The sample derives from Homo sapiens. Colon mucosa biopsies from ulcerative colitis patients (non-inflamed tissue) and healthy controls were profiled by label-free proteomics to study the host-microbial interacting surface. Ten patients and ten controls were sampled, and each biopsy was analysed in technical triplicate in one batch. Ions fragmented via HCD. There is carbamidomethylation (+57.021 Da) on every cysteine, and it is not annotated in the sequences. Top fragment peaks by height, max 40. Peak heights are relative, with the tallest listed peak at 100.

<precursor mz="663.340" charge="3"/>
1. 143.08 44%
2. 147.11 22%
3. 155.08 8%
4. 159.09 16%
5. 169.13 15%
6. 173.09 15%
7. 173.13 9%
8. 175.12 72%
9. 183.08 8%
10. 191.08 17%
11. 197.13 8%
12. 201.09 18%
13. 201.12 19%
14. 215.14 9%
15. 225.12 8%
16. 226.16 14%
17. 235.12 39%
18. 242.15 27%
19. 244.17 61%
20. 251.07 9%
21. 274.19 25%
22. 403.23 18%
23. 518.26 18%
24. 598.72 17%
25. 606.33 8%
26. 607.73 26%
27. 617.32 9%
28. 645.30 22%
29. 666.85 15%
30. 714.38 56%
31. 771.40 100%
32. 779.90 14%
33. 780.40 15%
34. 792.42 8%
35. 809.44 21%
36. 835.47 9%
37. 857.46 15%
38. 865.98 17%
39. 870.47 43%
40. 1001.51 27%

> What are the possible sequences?
EAIVDTGTSLMVGPVDEVR
Est. probability: 99%

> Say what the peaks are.
771.40 (y7), 175.12 (y1), 714.38 (y6), 870.47 (y8), 1001.51 (y9), 274.19 (y2), 201.12 (int. SL), 518.26 (y4), 201.09 (b2), 403.23 (y3), 169.13 (int. PV-CO), 173.09 (a2), 173.13 (int. SL-CO), 617.32 (y5), 155.08 (int. GP), 197.13 (int. PV), 183.08 (b2-H2O)

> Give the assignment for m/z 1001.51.
The ion at m/z 1001.51 is y9, corresponding to the last 9 residues (MVGPVDEVR), charge 1+.

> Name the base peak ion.
The annotation at m/z 771.40 is y7, which stands for the last 7 residues (GPVDEVR), charge 1+.